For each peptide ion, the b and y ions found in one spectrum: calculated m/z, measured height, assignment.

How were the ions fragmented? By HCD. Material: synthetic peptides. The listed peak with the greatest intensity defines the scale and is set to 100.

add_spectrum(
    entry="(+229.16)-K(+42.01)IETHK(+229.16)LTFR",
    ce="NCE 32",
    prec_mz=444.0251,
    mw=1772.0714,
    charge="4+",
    mass=[161.597, 175.119, 200.642, 344.217, 372.229, 377.899, 400.276, 413.260, 423.235, 440.758, 447.292, 513.360, 515.822, 536.319, 566.345, 630.867, 642.402, 687.409, 743.450],
    rel=[3, 12, 4, 27, 5, 40, 44, 20, 14, 16, 100, 32, 70, 38, 38, 9, 41, 8, 20],
    ann=["y2++", "y1", "b1++", "y6+++", "b4++", "y7+++", "b1", "b6+++", "y3", "b5++", "y5++", "b2", "y6++", "y4", "y7++", "y8++", "b3", "y9++", "b4"]
)

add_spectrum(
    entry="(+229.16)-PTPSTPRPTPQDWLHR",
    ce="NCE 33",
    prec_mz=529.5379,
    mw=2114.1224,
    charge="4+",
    mass=[156.593, 175.119, 213.135, 306.174, 312.178, 363.688, 425.262, 428.271, 476.243, 483.782, 582.832, 611.341, 612.355, 695.388, 701.871, 713.403, 726.368, 752.394, 752.901, 795.910, 844.437, 845.941, 854.427],
    rel=[7, 32, 6, 13, 49, 6, 64, 37, 8, 9, 100, 39, 27, 20, 23, 8, 43, 7, 90, 3, 4, 11, 5],
    ann=["y2++", "y1", "y3++", "y4++", "y2", "y5++", "y3", "b2", "y7++", "b7++", "b9++", "y4", "b4", "b11++", "y11++", "b5", "y5", "y12++", "b12++", "y13++", "y14++", "b13++", "y6"]
)

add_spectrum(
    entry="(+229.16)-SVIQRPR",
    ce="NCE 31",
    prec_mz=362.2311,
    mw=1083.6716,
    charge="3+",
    mass=[136.589, 175.119, 214.640, 272.172, 278.669, 317.202, 335.211, 384.746, 407.261, 416.271, 529.355, 556.331, 657.413, 669.415],
    rel=[3, 31, 2, 35, 3, 24, 5, 12, 13, 100, 25, 7, 6, 5],
    ann=["y2++", "y1", "y3++", "y2", "y4++", "b1", "y5++", "y6++", "b5++", "b2", "b3", "y4", "b4", "y5"]
)

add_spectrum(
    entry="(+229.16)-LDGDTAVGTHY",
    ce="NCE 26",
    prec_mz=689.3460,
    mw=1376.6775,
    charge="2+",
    mass=[182.081, 319.140, 343.254, 420.188, 458.281, 477.209, 515.303, 576.278, 598.809, 630.330, 647.315, 731.377, 748.362, 802.414, 901.483, 920.411, 958.504, 1035.438, 1059.552],
    rel=[2, 78, 6, 11, 17, 32, 1, 16, 92, 36, 3, 14, 17, 54, 55, 9, 37, 5, 100],
    ann=["y1", "y2", "b1", "y3", "b2", "y4", "b3", "y5", "b10++", "b4", "y6", "b5", "y7", "b6", "b7", "y9", "b8", "y10", "b9"]
)

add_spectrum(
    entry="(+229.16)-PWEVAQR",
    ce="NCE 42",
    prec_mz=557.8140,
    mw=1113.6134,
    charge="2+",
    mass=[175.119, 303.178, 327.223, 374.215, 473.283, 513.302, 602.326, 642.345, 741.413, 788.405, 812.450],
    rel=[81, 8, 3, 12, 33, 23, 12, 100, 38, 12, 16],
    ann=["y1", "y2", "b1", "y3", "y4", "b2", "y5", "b3", "b4", "y6", "b5"]
)

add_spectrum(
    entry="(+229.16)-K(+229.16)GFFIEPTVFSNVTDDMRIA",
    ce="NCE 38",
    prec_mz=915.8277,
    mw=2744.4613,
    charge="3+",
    mass=[396.263, 469.797, 490.281, 526.339, 587.428, 590.860, 605.308, 639.387, 644.450, 689.910, 720.334, 739.445, 791.518, 812.979, 821.382, 920.451, 938.586, 1034.494, 1051.670, 1121.526, 1180.713, 1268.594, 1367.662, 1468.710, 1565.763],
    rel=[24, 66, 75, 57, 11, 100, 22, 30, 6, 36, 7, 14, 10, 5, 23, 10, 23, 14, 16, 27, 30, 26, 8, 6, 12],
    ann=["b3++", "b4++", "y4", "b5++", "b1", "b6++", "y5", "b7++", "b2", "b8++", "y6", "b9++", "b3", "b10++", "y7", "y8", "b4", "y9", "b5", "y10", "b6", "y11", "y12", "y13", "y14"]
)